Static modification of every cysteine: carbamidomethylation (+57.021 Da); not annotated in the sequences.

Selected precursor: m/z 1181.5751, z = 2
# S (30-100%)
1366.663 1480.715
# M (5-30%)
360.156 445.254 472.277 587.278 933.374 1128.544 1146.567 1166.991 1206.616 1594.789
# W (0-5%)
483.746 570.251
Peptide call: unidentified
Neutral mass: 2361.136 Da

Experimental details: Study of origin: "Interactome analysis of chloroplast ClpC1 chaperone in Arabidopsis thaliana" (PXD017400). The sample derives from Arabidopsis thaliana. The sample: material: rosette leaf, StrepTactin affinity eluate. Proteins were proteolysed with trypsin. Mass spectrometer: Q Exactive.